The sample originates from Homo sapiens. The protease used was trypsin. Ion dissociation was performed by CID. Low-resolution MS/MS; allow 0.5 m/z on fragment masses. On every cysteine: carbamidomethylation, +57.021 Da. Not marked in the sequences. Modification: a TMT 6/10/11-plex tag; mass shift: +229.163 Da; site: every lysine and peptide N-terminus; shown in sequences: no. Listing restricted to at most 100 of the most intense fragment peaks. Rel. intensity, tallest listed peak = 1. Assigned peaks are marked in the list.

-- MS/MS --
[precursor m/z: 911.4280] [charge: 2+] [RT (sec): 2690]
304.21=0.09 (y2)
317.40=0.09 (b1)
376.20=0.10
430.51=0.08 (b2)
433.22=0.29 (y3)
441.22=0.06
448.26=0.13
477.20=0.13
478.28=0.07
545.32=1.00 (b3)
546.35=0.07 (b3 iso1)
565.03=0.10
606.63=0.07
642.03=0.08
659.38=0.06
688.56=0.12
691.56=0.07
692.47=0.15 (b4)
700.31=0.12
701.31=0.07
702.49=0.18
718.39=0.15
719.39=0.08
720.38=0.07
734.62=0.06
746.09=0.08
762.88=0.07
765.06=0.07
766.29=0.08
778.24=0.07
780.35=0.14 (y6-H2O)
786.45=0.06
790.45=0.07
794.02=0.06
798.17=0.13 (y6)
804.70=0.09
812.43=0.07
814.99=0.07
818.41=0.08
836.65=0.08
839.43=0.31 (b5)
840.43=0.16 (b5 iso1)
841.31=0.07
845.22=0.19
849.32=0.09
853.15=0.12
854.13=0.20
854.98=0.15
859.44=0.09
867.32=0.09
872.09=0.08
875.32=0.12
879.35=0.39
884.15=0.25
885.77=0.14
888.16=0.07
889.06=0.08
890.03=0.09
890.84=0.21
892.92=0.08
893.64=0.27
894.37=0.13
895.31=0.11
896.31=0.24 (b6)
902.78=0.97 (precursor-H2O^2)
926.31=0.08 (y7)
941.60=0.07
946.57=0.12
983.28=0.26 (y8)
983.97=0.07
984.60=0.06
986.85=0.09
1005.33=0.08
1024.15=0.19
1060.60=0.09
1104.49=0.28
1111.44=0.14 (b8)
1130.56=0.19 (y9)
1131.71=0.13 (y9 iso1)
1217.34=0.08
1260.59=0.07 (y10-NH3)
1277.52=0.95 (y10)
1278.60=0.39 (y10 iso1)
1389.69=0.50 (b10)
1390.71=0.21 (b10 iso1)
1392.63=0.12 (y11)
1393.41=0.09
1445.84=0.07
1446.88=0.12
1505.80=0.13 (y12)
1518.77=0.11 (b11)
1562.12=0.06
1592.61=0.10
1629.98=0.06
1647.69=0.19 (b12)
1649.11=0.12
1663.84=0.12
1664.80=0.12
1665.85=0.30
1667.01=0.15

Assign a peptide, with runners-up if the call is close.
#1 SLDFFGQSYDEER, probability 0.99

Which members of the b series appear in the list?
b1, b2, b3, b4, b5, b6, b8, b10, b11 and b12.